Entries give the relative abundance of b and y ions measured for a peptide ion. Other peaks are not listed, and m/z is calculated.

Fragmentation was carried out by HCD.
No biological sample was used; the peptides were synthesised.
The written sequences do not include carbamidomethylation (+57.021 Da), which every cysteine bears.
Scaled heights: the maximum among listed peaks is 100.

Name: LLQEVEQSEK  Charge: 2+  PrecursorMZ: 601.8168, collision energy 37
147.1128 <51.6> (y1)
227.1754 <61.3> (b2)
276.1554 <18.3> (y2)
355.2340 <17.2> (b3)
363.1874 <81.7> (y3)
484.2766 <8.6> (b4)
491.2460 <67.7> (y4)
620.2886 <95.7> (y5)
719.3570 <93.6> (y6)
848.3996 <100.0> (y7)
976.4582 <66.7> (y8)
1089.5422 <18.3> (y9)

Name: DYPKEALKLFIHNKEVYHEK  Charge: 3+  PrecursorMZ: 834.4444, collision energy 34
147.1128 <96.3> (y1)
276.1554 <62.9> (y2)
279.0975 <29.6> (b2)
413.2143 <100.0> (y3)
523.7669 <14.8> (y8^2)
576.2776 <59.3> (y4)
592.2964 <55.6> (y9^2)
648.8384 <14.8> (y10^2)
675.3461 <25.9> (y5)
704.3250 <18.5> (b6)
722.3726 <22.2> (y11^2)
778.9146 <18.5> (y12^2)
804.3887 <55.6> (y6)
842.9621 <29.6> (y13^2)
899.5042 <18.5> (y14^2)
932.4836 <48.1> (y7)
935.0227 <48.1> (y15^2)
999.5440 <62.9> (y16^2)
1046.5265 <66.7> (y8)
1063.5914 <40.7> (y17^2)
1112.1179 <22.2> (y18^2)
1183.5854 <59.3> (y9)
1296.6696 <18.5> (y10)
1443.7379 <18.5> (y11)

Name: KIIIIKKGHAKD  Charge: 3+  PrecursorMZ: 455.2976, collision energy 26
134.0448 <8.0> (y1)
242.1863 <10.0> (b2)
262.1397 <7.0> (y2)
328.1797 <8.0> (y6^2)
355.2704 <9.0> (b3)
392.2272 <12.0> (y7^2)
468.3544 <7.0> (b4)
505.3113 <28.0> (y9^2)
527.2573 <21.0> (y5)
551.8766 <30.0> (b10^2)
561.8533 <100.0> (y10^2)
615.9241 <7.0> (b11^2)
618.3953 <88.0> (y11^2)
655.3522 <15.0> (y6)
709.5334 <6.0> (b6)
783.4471 <12.0> (y7)
896.5312 <13.0> (y8)